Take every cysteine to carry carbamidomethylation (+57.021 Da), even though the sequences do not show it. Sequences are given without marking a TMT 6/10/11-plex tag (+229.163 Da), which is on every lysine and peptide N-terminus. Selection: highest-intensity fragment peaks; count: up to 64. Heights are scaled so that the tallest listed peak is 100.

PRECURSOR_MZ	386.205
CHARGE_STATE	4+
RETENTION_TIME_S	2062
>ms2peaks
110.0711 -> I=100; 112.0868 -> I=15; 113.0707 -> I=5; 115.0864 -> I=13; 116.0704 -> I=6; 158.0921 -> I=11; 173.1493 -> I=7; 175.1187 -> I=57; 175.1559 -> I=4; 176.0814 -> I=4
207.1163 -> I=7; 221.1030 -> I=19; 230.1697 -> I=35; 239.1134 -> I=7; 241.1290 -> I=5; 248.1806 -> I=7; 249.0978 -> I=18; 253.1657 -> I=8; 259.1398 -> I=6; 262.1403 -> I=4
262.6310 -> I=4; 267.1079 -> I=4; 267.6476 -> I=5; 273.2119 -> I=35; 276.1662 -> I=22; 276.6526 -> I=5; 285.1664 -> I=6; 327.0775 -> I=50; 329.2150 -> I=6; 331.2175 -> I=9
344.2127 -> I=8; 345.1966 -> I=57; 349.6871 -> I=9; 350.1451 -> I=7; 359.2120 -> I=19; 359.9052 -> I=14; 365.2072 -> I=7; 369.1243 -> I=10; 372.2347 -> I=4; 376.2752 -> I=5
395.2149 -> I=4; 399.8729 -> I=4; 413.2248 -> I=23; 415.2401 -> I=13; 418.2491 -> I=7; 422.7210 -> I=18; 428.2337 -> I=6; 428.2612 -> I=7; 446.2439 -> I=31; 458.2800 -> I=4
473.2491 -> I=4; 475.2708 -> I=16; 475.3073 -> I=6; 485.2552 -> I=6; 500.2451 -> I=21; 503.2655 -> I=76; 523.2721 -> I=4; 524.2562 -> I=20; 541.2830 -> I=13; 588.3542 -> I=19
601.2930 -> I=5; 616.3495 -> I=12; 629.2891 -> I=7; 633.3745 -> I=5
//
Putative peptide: DLRN[+0.9840]DEHTRR [95%]
Molecular formula: C59[13C]4H105N22[15N]O22; Calculated monoisotopic mass: 1540.7909 Da; Protein's organism: Homo sapiens; Precursor neutral mass: 1540.791 Da; Stretches of unproven order: R3-N4, H7-T8
Fragment annotation: 175.1187 y1+ | 331.2175 y2+ | 285.1664 y4++ | 349.6871 y5++ | 399.8729 y9+++ | 345.1966 b1+ | 458.2800 b2+ | 365.2072 b4++ | 422.7210 b5++ | 158.0921 y1-NH3+ | 415.2401 y3-NH3+ | 276.6526 y4-NH3++ | 395.2149 int(HTR) | 500.2451 int(LRN[+0.9840]D) | 524.2562 int(EHTR) | 110.0711 imm. H | 112.0868 imm. R-NH3 | 230.1697 cleaved tag

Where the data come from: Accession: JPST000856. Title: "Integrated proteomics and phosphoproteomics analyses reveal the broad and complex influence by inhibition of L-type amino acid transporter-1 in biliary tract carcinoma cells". The sample under study is from Homo sapiens. Conditions of this sample: strain: HuCCT1; material: biliary tract cancer cells; extract: whole proteome. Enzyme used for proteolysis: trypsin. What were the spectra measured on? Q Exactive.